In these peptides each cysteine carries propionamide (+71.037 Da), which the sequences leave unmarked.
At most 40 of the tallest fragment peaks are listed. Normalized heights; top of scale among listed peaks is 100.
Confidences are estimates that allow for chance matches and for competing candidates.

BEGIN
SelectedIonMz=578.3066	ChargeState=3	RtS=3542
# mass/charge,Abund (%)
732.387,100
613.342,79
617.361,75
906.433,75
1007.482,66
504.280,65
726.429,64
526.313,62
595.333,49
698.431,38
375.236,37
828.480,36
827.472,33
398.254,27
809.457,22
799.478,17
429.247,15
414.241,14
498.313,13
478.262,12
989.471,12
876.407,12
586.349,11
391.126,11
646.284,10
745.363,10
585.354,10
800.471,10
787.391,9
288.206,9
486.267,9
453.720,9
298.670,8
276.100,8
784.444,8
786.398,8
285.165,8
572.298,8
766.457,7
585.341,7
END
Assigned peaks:
ion	m/z
int TC	276.100
b2	285.165
y2	288.206
y3	375.236
int TCD	391.126
b3	398.254
b7++	414.241
y7++	453.720
y4-H2O	486.267
a4	498.313
y4	504.280
b4	526.313
precursor-H2O+++	572.298
b5-H2O	595.333
b5	613.342
y5	617.361
a6	698.431
b6	726.429
y6	732.387
a7	799.478
b7-H2O	809.457
b7	827.472
y7	906.433
y8-H2O	989.471
y8	1007.482
Candidate peptides:
1) RQLQSLTCDLESLR [almost certain]
Molecular formula: C71H125N23O25S | Share of listed intensity explained: 84% | From protein: Glial fibrillary acidic protein (GFAP, P14136) | Position in protein: 287-300 | Organism: Homo sapiens | Order taken from the database: R1-Q2, L13-R14

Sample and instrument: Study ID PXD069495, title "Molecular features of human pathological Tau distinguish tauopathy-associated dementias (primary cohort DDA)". In terms of species, the sample is from Homo sapiens. The sample: material: cerebral cortex; clinical group: Alzheimer disease; extract: sarkosyl-insoluble fraction. Proteolysis was carried out with trypsin. Source instrument: timsTOF Pro.